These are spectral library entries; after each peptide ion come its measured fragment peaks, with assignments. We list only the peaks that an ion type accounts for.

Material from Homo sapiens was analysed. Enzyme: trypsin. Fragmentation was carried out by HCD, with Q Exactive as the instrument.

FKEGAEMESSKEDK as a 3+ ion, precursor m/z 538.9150
101.07[260] int. GA-CO;102.06[1316] imm(E);
104.05[1177] imm(M);120.08[2637] imm(F);
129.07[405] int. GA;129.10[10000] y1-H2O;
130.09[651] y1-NH3;147.11[845] y1;
169.06[225] int. EG-H2O;187.07[444] int. EG;
201.09[570] int. AE;216.13[286] int. SK;
240.10[284] int. EGA-H2O;258.11[707] int. EGA;
259.14[288] b2-NH3;261.09[377] int. EM;
262.14[1168] y2;276.17[878] b2;
347.17[353] y6++;373.17[586] y3-H2O;
387.15[388] int. EGAE;391.18[466] y3;
405.21[580] b3;432.21[334] int. ESSK;
477.22[251] y8++;519.28[443] y4;
532.73[301] y9-H2O++;605.77[533] y11++;
606.31[731] y5;661.28[941] y12-H2O++;
662.31[731] b6;670.29[526] y12++;
675.33[338] y6-H2O;693.34[2664] y6;
734.34[374] y13++;793.35[360] b7;
804.37[741] y7-H2O;822.38[2150] y7;
953.42[1572] y8;1064.46[355] y9-H2O;
1082.47[553] y9;1210.53[235] y11
Confidence: confident

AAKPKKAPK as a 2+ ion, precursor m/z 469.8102
101.11[241] imm(K);115.09[506] a2;
129.10[10000] y1-H2O;143.08[338] b2;
147.11[434] y1;226.15[1318] y2-H2O;
244.17[1400] y2;297.19[218] y3-H2O;
315.20[472] y3;398.77[340] y7++;
425.29[1210] y4-H2O;443.30[246] y4;
496.33[354] b5;668.45[3064] y6;
695.45[311] b7;796.54[271] y7
Confidence: confident